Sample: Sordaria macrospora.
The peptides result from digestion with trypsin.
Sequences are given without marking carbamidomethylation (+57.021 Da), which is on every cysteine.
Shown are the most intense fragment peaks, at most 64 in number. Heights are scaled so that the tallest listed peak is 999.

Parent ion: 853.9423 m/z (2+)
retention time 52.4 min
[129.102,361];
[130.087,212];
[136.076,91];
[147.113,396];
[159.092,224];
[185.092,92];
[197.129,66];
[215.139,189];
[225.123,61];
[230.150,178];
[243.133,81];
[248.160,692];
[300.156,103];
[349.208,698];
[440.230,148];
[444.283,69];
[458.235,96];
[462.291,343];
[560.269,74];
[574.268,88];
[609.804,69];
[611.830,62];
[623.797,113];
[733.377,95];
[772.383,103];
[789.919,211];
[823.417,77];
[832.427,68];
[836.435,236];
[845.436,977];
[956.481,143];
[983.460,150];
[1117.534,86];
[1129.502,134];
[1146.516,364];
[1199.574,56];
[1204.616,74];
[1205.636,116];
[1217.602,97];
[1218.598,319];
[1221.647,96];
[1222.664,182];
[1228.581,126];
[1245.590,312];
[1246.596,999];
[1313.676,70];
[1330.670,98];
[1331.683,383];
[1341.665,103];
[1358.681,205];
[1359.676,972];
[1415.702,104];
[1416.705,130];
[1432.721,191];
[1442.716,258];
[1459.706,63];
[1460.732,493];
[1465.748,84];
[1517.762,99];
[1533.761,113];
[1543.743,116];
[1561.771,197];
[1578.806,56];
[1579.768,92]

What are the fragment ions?
129.102 y1-H2O+, 130.087 y1-NH3+, 136.076 immonium Y, 147.113 y1+, 159.092 immonium W, 215.139 a2+, 225.123 b2-H2O+, 230.150 y2-H2O+, 243.133 b2+, 248.160 y2+, 300.156 b3+, 349.208 y3+, 444.283 y4-H2O+, 462.291 y4+, 772.383 b13-NH3++, 836.435 y7-NH3+, 845.436 parent-NH3++, 983.460 b8+, 1129.502 b9-NH3+, 1146.516 b9+, 1204.616 y10-NH3+, 1221.647 y10+, 1245.590 b10+, 1330.670 a11+, 1358.681 b11+, 1459.706 b12+, 1543.743 b13-NH3+

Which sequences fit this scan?
ELGWPRDEYVLTTK
Probability: 99%

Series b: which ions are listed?
b2, b3, b8, b9, b10, b11 and b12.

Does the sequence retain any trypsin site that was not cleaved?
1, after R6.

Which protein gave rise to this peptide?
NADP-dependent oxidoreductase domain-containing protein (SMACR_00541, A0A8S8ZX50), residues 134 to 147.